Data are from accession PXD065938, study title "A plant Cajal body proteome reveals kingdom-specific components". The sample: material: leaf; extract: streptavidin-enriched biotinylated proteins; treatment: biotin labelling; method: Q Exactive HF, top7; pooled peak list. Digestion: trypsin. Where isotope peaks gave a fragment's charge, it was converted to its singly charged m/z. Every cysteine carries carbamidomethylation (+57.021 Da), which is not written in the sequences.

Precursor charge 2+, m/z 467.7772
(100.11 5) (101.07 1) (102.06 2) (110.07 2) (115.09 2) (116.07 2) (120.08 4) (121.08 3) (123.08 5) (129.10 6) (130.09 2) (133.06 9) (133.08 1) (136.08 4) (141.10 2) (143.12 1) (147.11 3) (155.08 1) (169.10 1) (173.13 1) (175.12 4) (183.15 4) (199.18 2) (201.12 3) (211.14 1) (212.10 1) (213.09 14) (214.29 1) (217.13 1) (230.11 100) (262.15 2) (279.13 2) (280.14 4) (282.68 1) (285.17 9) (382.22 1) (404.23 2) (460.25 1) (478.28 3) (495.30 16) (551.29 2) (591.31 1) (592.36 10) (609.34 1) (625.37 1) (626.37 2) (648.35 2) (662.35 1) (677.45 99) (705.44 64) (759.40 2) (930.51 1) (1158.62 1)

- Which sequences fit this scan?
  AGRPIPIPN
Probability: 99%
Competing matches: nothing close

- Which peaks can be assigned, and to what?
  133.06  y1
230.11  y2
285.17  b3
382.22  b4
495.30  b5
592.36  b6
705.44  b7
212.10  y2-H2O
213.09  y2-NH3
478.28  b5-NH3
101.07  a2
677.45  a7
183.15  int(PI-CO)
211.14  int(PI)

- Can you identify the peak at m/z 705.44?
  That peak, m/z 705.44, is b7: the first 7 residues (AGRPIPI), charge 1+.

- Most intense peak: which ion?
  Identity of m/z 230.11: y2 - the last 2 residues (PN), charge 1+.

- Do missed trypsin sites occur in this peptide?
  No missed cleavages.